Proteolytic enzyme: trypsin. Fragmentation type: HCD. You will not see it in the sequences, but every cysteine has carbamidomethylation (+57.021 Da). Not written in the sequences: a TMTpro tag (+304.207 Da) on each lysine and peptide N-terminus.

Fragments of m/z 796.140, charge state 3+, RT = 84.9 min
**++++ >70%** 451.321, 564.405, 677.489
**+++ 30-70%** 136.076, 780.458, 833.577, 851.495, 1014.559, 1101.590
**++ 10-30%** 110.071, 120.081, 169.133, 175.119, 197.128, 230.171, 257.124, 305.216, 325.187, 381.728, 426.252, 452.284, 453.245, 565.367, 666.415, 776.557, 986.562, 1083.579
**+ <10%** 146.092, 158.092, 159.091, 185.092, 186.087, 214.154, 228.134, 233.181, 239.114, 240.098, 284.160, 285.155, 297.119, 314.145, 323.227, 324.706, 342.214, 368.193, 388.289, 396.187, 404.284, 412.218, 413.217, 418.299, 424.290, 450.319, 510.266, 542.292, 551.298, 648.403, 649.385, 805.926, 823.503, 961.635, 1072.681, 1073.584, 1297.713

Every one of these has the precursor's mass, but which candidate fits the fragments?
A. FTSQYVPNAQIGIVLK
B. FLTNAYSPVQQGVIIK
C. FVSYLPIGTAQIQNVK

FLTNAYSPVQQGVIIK, listed as B. Series b and y, matched ions: 5 for A, 14 for B and 2 for C.

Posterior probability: 99%
Peak annotations:
m/z 451.321: y1
m/z 564.405: y2
m/z 677.489: y3
m/z 776.557: y4
m/z 833.577: y5
m/z 961.635: y6
m/z 452.284: b1
m/z 565.367: b2
m/z 666.415: b3
m/z 780.458: b4
m/z 851.495: b5
m/z 1014.559: b6
m/z 1101.590: b7
m/z 1297.713: b9
m/z 648.403: b3-H2O
m/z 1083.579: b7-H2O
m/z 424.290: a1
m/z 823.503: a5
m/z 986.562: a6
m/z 158.092: internal-NA-CO
m/z 169.133: internal-PV-CO
m/z 185.092: internal-SP
m/z 186.087: internal-NA
m/z 197.128: internal-PV
m/z 228.134: internal-VQ
m/z 257.124: internal-QQ
m/z 284.160: internal-SPV
m/z 285.155: internal-QGV
m/z 314.145: internal-QQG
m/z 325.187: internal-PVQ
m/z 412.218: internal-SPVQ
m/z 413.217: internal-VQQG
m/z 453.245: internal-PVQQ
m/z 510.266: internal-PVQQG
m/z 120.081: immonium F
m/z 136.076: immonium Y
m/z 305.216: cleaved tag